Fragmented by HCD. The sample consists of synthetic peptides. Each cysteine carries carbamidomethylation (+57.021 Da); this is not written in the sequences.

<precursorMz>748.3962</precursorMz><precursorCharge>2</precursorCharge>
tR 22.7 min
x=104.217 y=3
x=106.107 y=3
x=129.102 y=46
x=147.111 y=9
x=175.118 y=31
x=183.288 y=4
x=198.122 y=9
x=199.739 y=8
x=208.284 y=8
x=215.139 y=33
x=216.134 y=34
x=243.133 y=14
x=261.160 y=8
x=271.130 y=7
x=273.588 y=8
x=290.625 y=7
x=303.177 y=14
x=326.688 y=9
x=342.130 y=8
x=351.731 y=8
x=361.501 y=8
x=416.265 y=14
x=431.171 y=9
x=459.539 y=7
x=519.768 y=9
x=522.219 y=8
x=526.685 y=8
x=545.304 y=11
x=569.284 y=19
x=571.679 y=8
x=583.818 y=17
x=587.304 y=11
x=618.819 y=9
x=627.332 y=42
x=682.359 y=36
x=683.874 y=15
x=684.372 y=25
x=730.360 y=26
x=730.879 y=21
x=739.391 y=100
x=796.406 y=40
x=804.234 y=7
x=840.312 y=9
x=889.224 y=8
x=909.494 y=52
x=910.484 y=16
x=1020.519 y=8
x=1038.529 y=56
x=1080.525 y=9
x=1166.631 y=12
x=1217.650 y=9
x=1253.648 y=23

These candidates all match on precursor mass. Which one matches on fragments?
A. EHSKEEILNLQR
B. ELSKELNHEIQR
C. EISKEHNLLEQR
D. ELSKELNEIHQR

Best fit: B
In terms of matched b and y ions, the counts are 5 for A, 17 for B, 13 for C and 14 for D.

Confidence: very strong
Interpreted peaks: 739.391 = precursor-H2O++ | 1038.529 = y8 | 909.494 = y7 | 627.332 = y10++ | 796.406 = y6 | 682.359 = y5 | 216.134 = int. SK | 215.139 = a2 | 175.118 = y1 | 1253.648 = y10 | 569.284 = b5-H2O | 583.818 = y9++ | 683.874 = y11++ | 243.133 = b2 | 416.265 = y3 | 303.177 = y2 | 1166.631 = y9 | 587.304 = b5 | 545.304 = y4 | 618.819 = y10-NH3++ | 519.768 = y8++ | 1080.525 = b9 | 198.122 = int. SK-H2O | 1020.519 = y8-H2O